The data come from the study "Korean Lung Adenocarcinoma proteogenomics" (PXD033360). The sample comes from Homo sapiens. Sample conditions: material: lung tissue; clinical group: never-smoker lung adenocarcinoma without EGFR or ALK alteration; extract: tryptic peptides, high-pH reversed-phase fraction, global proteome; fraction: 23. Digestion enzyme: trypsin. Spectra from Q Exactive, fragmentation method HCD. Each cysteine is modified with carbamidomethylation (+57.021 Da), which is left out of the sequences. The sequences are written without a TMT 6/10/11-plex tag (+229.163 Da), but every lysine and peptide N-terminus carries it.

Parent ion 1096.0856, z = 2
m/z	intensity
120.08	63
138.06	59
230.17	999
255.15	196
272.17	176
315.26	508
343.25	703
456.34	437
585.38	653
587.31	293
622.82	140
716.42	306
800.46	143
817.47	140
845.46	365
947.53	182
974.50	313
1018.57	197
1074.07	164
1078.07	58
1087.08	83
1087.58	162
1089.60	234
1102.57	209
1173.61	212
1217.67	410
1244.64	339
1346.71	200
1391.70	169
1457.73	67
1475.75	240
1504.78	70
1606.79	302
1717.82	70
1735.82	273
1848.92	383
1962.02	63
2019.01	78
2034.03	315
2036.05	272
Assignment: LLEMEEQAAFLVGSATPR - high, 99%
PTMs: only the fixed ones
Formula: C94[13C]4H160N23[15N]O30S
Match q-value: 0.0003
Neutral mass: 2190.157 Da
Order not fixed by the main ion series: V12-T16, P17-R18
What each peak is:
120.08 → imm. F
230.17 → whole tag
255.15 → y2-NH3
272.17 → y2
315.26 → a1
343.25 → b1
456.34 → b2
585.38 → b3
716.42 → b4
800.46 → y8
817.47 → a5
845.46 → b5
947.53 → y9
974.50 → b6
1018.57 → y10
1087.08 → precursor-H2O++
1087.58 → precursor-H2O++ 13C
1089.60 → y11
1102.57 → b7
1173.61 → b8
1217.67 → y12
1244.64 → b9
1346.71 → y13
1391.70 → b10
1457.73 → y14-H2O
1475.75 → y14
1504.78 → b11
1606.79 → y15
1717.82 → y16-H2O
1735.82 → y16
1848.92 → y17